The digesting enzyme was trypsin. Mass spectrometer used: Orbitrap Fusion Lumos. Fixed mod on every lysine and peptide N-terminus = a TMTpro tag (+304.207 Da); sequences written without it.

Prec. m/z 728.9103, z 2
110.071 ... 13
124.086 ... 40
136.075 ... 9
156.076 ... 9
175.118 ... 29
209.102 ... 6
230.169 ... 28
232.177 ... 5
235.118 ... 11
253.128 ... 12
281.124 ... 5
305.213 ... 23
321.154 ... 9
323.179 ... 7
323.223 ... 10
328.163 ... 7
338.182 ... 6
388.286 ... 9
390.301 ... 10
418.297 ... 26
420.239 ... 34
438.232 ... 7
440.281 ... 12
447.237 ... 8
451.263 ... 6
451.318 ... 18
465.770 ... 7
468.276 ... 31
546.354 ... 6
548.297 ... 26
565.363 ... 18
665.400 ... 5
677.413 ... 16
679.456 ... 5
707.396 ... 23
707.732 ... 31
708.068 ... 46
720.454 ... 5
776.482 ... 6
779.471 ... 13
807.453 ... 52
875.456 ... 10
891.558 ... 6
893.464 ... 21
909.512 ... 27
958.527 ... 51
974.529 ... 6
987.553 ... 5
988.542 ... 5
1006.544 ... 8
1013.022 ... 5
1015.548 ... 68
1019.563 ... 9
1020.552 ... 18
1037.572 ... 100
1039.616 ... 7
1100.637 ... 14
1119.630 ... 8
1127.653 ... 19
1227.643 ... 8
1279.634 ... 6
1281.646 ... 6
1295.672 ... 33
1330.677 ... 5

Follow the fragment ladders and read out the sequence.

The uncharged mass of the precursor at m/z 728.9103 (2+) is 1455.806 Da.

From the C-terminus, the y series, with water plus one proton (19.018) as its origin:
y1 175.118: +156.100 = R
y2 338.182: +163.064 = Y
y3 451.263: +113.081 = L/I
y5 665.400: +214.137 = perhaps L/I + T (order unknown)
y7 909.512: +244.112 = perhaps F + P, or L/I + M (order unknown)
y8 1037.572: +128.060 = Q
Subtract the last y ion from the whole peptide (MH+): 419.24 = D with the terminal +304.21

b-ion ladder, read starting at the N-terminus, from a single proton (1.007):
b1 420.239: +419.232 = D with the terminal +304.21
b2 548.297: +128.058 = Q
b(n) 893.464: +345.167 = unidentified residues
b(n) 1006.544: +113.080 = L/I
b(n) 1119.630: +113.086 = L/I
End of the b ladder to MH+ - H2O: 319.17 = perhaps R + Y (order unknown)

From b 893.464, y 665.400 and the neutral mass: 101.04 = T

That gives DQ<244.112>TLLYR; these steps do not settle the rest. L = Leu or Ile.

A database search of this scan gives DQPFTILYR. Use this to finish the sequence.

Gap 244.112 -> PF (244.121)
Total: 1455.805 Da calculated, 1455.806 Da from the precursor.

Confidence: confident
Marked peaks:
- 175.118: y1
- 338.182: y2
- 451.263: y3
- 665.400: y5
- 909.512: y7
- 1037.572: y8
- 420.239: b1
- 548.297: b2
- 893.464: b5
- 1006.544: b6
- 1119.630: b7
- 321.154: y2-NH3
- 1019.563: y8-H2O
- 1020.552: y8-NH3
- 875.456: b5-H2O
- 988.542: b6-H2O
- 136.075: immonium Y
- 305.213: cleaved tag